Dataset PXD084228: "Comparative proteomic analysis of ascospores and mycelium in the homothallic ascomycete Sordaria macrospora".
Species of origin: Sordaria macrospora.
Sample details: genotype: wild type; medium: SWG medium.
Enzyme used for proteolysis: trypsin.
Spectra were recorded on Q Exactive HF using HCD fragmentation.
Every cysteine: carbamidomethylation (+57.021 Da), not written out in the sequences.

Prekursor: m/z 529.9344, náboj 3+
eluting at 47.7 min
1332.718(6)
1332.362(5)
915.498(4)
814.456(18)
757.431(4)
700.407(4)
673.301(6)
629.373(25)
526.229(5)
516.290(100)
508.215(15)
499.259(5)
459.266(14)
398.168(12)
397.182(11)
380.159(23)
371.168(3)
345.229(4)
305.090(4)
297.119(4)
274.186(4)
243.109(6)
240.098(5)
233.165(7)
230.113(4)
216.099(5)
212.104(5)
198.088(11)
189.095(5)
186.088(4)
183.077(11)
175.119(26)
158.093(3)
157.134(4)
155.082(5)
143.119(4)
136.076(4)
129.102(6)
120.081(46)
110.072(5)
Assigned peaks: {"120.081": "imm(F)", "155.082": "a2", "158.093": "y1-NH3", "175.119": "y1", "183.077": "b2", "186.088": "NA internal", "198.088": "GGT-H2O internal", "212.104": "a3", "216.099": "GGT internal", "230.113": "TQ internal", "240.098": "b3", "243.109": "GNA internal", "274.186": "y2", "297.119": "b4", "345.229": "y3", "380.159": "b5-H2O", "398.168": "b5", "459.266": "y4", "499.259": "y5-NH3", "508.215": "b6-H2O", "516.290": "y5", "526.229": "b6", "629.373": "y6", "673.301": "b7", "700.407": "y7", "757.431": "y8", "814.456": "y9", "915.498": "y10"}
Proposed sequence: [-17.0265]-QAGGTQFTGGALGNAVR, high
Formula: C67H106N22O23 | Matched intensity: 85% | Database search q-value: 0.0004 | Protein match: Eukaryotic translation initiation factor 3 subunit C (NIP1, A0A8S8ZJD4) | Residues: 859-875